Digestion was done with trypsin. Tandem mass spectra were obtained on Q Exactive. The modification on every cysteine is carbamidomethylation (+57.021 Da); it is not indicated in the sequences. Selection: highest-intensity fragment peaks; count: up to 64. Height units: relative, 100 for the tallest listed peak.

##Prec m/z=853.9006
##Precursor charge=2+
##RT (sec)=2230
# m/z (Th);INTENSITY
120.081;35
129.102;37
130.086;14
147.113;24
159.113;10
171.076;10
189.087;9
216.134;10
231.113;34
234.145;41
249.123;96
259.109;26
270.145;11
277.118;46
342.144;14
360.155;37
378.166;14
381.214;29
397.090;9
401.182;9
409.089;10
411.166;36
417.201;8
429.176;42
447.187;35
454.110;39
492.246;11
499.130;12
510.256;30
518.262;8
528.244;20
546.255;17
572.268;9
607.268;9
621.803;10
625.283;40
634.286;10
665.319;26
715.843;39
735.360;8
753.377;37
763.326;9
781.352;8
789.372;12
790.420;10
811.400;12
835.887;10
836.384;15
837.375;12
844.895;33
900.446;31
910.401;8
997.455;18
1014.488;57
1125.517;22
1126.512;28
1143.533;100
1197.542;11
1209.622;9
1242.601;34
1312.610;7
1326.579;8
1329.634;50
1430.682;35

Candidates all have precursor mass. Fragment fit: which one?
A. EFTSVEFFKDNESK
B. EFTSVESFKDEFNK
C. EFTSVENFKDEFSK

Which one? C, EFTSVENFKDEFSK.

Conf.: 99%
Assignments: Imm-F at 120.081, y1-H2O at 129.102, y1-NH3 at 130.086, y1 at 147.113, internal TS-H2O at 171.076, internal TS at 189.087, y2-H2O at 216.134, y2 at 234.145, a2 at 249.123, b2-H2O at 259.109, b2 at 277.118, b3-H2O at 360.155, b3 at 378.166, y3 at 381.214, internal TSVE at 417.201, b4-H2O at 447.187, y4-H2O at 492.246, y4 at 510.256, b5-H2O at 546.255, y9²⁺ at 572.268, y5-H2O at 607.268, y10²⁺ at 621.803, y5 at 625.283, y11²⁺ at 665.319, y12²⁺ at 715.843, y6 at 753.377, y13²⁺ at 789.372, precursor-H2O²⁺ at 844.895, y7 at 900.446, y8-NH3 at 997.455, y8 at 1014.488, y9-H2O at 1125.517, y9-NH3 at 1126.512, y9 at 1143.533, b10 at 1197.542, y10 at 1242.601, y11-NH3 at 1312.610, b11 at 1326.579, y11 at 1329.634, y12 at 1430.682